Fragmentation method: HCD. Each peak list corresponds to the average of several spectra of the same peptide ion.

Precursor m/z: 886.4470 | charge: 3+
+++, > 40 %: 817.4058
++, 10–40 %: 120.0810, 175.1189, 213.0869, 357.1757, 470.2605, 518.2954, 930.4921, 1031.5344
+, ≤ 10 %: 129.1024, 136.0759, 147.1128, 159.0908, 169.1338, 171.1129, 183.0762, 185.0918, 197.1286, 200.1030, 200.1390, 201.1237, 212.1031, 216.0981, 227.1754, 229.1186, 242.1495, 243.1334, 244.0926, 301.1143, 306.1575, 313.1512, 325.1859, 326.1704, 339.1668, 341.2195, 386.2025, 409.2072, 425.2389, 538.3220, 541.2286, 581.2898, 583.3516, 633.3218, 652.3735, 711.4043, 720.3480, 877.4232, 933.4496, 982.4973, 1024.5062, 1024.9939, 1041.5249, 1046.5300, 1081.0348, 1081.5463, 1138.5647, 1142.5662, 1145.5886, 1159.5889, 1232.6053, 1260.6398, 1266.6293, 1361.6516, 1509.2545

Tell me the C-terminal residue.
Residue: arginine (R).

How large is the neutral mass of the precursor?
The expression (m/z − 1.00728) × 3 evaluates to 2656.319 Da.

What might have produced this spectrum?
LENLLQSINDEQTQTLPSDELTR
Confidence in the match: confident, 99%

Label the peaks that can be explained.
175.1189 y1, 518.2954 y4, 633.3218 y5, 720.3480 y6, 817.4058 y7, 409.2072 y7^2, 930.4921 y8, 1031.5344 y9, 1159.5889 y10, 1260.6398 y11, 243.1334 b2, 357.1757 b3, 470.2605 b4, 583.3516 b5, 711.4043 b6, 1142.5662 y10-NH3, 339.1668 b3-H2O, 185.0918 internal PS, 201.1237 internal SI, 216.0981 internal QS, 227.1754 internal LL, 242.1495 internal LQ, 244.0926 internal EN, 341.2195 internal NLL

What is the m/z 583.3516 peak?
The peak at m/z 583.3516 is b5: the first 5 residues (LENLL), charge 1+.

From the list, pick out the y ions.
y1, y4, y5, y6, y7, y8, y9, y10 and y11.

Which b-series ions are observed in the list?
b2, b3, b4, b5 and b6.